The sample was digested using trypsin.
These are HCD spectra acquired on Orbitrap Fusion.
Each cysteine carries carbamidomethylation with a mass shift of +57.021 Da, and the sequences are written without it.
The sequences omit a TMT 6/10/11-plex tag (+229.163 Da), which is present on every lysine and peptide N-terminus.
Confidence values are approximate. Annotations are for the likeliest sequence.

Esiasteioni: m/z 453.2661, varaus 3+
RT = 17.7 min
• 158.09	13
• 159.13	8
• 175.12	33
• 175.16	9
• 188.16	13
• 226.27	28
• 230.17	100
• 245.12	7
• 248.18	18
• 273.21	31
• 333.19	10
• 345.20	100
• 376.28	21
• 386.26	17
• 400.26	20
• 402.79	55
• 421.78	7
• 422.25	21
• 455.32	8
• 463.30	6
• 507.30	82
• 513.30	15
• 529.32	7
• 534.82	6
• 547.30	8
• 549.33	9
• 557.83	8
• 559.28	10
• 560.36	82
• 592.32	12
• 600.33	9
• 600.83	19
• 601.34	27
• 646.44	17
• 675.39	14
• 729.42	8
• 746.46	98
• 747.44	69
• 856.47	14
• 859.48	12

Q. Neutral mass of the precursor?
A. 1356.776 Da. Working: subtract the proton mass 1.00728 from the m/z, then multiply by 3.

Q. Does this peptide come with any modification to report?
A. No, none to report.

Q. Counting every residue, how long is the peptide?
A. Its length is 8 residues.

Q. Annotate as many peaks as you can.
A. y1 at 175.12, y3 at 333.19, y5 at 559.28, y7(2+) at 507.30, b1 at 345.20, b3(2+) at 400.26, b5(2+) at 513.30, y1-NH3 at 158.09, y2-NH3 at 245.12, intact tag at 230.17

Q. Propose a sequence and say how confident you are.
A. DPKPEASR
Reliability: strong

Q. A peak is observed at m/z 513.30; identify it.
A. Identity of m/z 513.30: b5(2+) - the first 5 residues (DPKPE), charge 2+.

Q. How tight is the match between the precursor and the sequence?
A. m/z (calc) = 453.2662; error = -0.2 ppm.

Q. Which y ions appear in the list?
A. y1, y3, y5 and y7.